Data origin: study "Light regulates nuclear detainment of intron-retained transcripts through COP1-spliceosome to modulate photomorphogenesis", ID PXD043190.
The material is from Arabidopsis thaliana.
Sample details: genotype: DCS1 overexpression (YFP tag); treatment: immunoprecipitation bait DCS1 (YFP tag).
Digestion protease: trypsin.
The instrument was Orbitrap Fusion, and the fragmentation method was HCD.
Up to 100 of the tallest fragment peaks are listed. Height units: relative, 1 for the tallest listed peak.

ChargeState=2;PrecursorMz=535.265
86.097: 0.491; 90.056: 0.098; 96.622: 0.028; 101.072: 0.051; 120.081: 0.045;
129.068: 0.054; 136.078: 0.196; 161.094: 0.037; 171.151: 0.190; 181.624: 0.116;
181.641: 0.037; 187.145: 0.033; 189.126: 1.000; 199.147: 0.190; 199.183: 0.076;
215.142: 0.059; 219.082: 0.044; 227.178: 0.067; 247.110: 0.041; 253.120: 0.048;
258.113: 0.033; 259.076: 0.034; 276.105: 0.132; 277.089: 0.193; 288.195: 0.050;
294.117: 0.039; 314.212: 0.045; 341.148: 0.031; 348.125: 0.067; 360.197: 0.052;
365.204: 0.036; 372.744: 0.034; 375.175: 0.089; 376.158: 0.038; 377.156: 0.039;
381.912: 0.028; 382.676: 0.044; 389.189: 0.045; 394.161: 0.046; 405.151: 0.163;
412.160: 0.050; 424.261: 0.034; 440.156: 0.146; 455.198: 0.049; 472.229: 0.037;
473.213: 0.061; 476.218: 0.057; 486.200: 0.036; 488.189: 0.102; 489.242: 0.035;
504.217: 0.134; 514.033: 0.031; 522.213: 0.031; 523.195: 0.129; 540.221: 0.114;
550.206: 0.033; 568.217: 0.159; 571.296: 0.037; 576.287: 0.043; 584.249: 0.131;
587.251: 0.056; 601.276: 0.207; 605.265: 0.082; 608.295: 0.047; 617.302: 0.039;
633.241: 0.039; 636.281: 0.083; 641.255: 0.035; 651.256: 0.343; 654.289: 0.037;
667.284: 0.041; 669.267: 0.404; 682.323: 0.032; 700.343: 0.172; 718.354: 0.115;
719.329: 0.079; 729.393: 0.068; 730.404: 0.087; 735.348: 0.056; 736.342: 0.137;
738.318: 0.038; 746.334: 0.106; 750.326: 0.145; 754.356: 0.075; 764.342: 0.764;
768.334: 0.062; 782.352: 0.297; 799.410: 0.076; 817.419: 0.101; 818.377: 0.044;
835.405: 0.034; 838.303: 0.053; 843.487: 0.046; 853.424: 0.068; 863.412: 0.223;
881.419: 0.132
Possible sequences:
#1 GAM[Oxidation]EYTIVVA (near certain, 99%)
Mods: oxidation on M3
Molecular formula: C47H76N10O16S
Calculated mass: 1068.5161 Da
Explained intensity: 63%
Cleavages seen: 8 of 9
Source protein: ATP synthase subunit alpha, chloroplastic (atpA, P56757)
Protein positions: 217-226
Organism: Arabidopsis thaliana
Measured neutral mass: 1068.515 Da
Fragment ions: 86.097 (L/I immonium) | 90.056 (y1+) | 101.072 (a2+) | 129.068 (b2+) | 136.078 (Y immonium) | 171.151 (int(VV-CO)) | 187.145 (int(TI-CO)) | 189.126 (y2+) | 199.147 (int(VV)) | 215.142 (int(TI)) | 219.082 (int(AM[Oxidation])) | 259.076 (int(M[Oxidation]E-H2O)) | 276.105 (b3+) | 277.089 (int(M[Oxidation]E)) | 288.195 (y3+) | 314.212 (int(TIV)) | 341.148 (b4-CH4SO+) | 348.125 (int(AM[Oxidation]E)) | 377.156 (a4+) | 405.151 (b4+) | 440.156 (int(M[Oxidation]EY)) | 504.217 (b5-CH4SO+) | 540.221 (a5+) | 550.206 (b5-H2O+) | 568.217 (b5+) | 605.265 (b6-CH4SO+) | 651.256 (b6-H2O+) | 669.267 (b6+) | 718.354 (b7-CH4SO+) | 754.356 (a7+) | 764.342 (b7-H2O+) | 782.352 (b7+) | 817.419 (b8-CH4SO+) | 853.424 (a8+) | 863.412 (b8-H2O+) | 881.419 (b8+)